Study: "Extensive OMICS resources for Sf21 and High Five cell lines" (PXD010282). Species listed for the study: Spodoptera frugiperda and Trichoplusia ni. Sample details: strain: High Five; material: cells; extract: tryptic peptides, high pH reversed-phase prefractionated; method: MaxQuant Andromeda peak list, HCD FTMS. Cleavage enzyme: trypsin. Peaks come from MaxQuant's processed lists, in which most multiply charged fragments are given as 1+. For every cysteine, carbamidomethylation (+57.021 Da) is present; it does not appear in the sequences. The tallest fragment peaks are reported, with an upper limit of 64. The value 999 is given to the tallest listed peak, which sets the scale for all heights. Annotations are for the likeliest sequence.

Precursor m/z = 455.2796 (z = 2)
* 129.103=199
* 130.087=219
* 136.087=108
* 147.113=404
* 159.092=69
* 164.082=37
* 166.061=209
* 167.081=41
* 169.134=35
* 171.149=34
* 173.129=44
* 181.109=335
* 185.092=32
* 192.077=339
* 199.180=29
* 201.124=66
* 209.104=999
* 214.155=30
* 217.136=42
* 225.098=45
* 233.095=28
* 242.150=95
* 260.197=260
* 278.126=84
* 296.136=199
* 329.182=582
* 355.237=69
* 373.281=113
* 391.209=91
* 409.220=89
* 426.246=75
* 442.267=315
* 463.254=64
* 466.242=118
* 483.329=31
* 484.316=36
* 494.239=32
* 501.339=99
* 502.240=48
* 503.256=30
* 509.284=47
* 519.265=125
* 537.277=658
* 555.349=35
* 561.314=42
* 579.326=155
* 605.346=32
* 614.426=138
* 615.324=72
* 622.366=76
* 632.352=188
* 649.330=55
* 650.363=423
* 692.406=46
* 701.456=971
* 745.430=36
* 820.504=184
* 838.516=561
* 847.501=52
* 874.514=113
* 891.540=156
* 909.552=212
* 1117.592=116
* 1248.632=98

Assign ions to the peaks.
[(147.113, "y1"), (260.197, "y2"), (373.281, "y3"), (501.339, "y4"), (614.426, "y5"), (701.456, "y6"), (838.516, "y7"), (209.104, "b2"), (296.136, "b3"), (409.220, "b4"), (537.277, "b5"), (650.363, "b6"), (129.103, "y1-H2O"), (130.087, "y1-NH3"), (483.329, "y4-H2O"), (484.316, "y4-NH3"), (820.504, "y7-H2O"), (278.126, "b3-H2O"), (391.209, "b4-H2O"), (519.265, "b5-H2O"), (632.352, "b6-H2O"), (745.430, "b7-H2O"), (181.109, "a2"), (509.284, "a5"), (622.366, "a6"), (909.552, "precursor"), (173.129, "internal SI-CO"), (201.124, "internal SI"), (214.155, "internal IQ-CO"), (225.098, "internal HS"), (242.150, "internal IQ"), (329.182, "internal SIQ"), (355.237, "internal IQI"), (442.267, "internal SIQI"), (466.242, "internal HSIQ")]

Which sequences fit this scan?
AHSIQIIK (almost certain)

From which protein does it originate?
Large ribosomal subunit protein eL20 (RpL18A, Q8WQI7, Spodoptera frugiperda), residues 121 to 128; it is shared, with other genes numbering 1.

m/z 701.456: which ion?
m/z 701.456 represents y6, namely the last 6 residues (SIQIIK), charge 1+.

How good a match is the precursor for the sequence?
Theory gives m/z 455.2795; the error is then +0.3 ppm.

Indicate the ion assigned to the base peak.
At m/z 209.104: b2, corresponding to the first 2 residues (AH), charge 1+.